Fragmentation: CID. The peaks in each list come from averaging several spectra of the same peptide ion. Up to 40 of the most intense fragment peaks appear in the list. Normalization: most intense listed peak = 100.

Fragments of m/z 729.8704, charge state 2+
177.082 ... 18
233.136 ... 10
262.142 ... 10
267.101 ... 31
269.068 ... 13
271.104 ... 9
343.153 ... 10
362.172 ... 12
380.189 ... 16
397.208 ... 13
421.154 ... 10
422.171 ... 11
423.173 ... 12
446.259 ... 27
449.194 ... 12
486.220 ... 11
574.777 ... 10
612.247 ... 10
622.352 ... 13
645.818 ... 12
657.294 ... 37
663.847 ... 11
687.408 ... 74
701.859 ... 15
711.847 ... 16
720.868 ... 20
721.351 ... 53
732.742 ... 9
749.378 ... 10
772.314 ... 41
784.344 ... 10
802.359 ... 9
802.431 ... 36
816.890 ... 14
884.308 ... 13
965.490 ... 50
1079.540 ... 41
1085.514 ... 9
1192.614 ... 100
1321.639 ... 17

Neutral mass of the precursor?
Computed: 1457.726 Da. Method: (m/z − 1.00728) × 2.

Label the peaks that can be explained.
262.142  y2
446.259  y4
687.408  y6
802.431  y7
965.490  y8
1079.540  y9
1192.614  y10
1321.639  y11
267.101  b2
380.189  b3
657.294  b5
772.314  b6
362.172  b3-H2O
720.868  prec-H2O^2+
721.351  prec-NH3^2+

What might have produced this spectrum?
{"HELNYN(deam)QIALSR": 0.98}

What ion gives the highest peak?
The signal at m/z 1192.614 corresponds to y10, namely the last 10 residues (LNYNQIALSR), charge 1+.

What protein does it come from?
NAD(P)H-quinone oxidoreductase subunit I, chloroplastic (ndhI, P46722), residues 133 to 144.

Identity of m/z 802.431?
The signal at m/z 802.431 is annotated y7: the last 7 residues (NQIALSR), charge 1+.